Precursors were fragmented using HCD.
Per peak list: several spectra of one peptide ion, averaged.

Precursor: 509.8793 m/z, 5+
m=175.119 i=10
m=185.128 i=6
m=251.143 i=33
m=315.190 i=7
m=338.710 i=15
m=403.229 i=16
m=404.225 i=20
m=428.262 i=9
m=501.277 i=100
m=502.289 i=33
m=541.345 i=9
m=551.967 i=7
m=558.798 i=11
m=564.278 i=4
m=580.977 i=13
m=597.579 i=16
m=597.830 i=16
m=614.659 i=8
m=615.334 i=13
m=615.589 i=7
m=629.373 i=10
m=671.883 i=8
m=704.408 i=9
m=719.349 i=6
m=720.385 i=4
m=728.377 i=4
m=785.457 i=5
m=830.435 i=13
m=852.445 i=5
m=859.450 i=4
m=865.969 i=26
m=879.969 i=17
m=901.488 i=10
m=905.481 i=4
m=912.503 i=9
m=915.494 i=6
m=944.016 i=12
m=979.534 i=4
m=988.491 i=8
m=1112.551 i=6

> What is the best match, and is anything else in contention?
{"SALRLYTSSWRYLYGVKPGATR": 0.99}

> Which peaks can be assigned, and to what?
y5: 501.277
y5^2+: 251.143
y5 isotope: 502.289
y4: 404.225
b7^2+: 403.229
y15^3+: 580.977
y6: 629.373
y1: 175.119
b6: 704.408
b4: 428.262
b5: 541.345
y16^3+: 614.659
y14^3+: 551.967
y6^2+: 315.190
internal AL: 185.128
y8: 785.457

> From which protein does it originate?
RNA chaperone ProQ (proQ, P45577), residues 59 to 80.

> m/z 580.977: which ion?
m/z: 580.977 | Ion: y15^3+ | Description: the last 15 residues (SSWRYLYGVKPGATR), charge 3+